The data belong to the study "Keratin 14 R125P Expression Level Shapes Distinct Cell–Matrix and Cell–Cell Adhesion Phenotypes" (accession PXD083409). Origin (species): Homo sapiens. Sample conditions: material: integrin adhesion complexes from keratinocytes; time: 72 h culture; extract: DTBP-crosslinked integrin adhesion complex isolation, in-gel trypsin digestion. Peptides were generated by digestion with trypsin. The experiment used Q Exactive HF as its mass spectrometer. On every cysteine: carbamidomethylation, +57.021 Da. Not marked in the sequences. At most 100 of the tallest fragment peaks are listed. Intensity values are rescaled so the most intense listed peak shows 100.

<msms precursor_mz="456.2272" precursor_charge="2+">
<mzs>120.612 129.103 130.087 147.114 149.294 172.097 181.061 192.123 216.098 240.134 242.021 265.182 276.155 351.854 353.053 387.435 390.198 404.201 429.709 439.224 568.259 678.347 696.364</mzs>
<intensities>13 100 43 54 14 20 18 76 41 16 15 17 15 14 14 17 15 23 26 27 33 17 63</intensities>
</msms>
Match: SQKEYEK
Match probability: 0.99
Runners-up: none
Modified residues: none; Molecular formula: C39H62N10O15; Mass error: +0.3 ppm; Bond coverage: 5 of 6; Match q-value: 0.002; Source protein: Laminin subunit alpha-3 (LAMA3, Q16787); Species: Homo sapiens; Measured neutral mass: 910.440 Da
Matched peaks:
- 147.114: y1
- 276.155: y2
- 439.224: y3
- 568.259: y4
- 696.364: y5
- 216.098: b2
- 129.103: y1-H2O
- 130.087: y1-NH3
- 678.347: y5-H2O
- 404.201: y6-NH3²⁺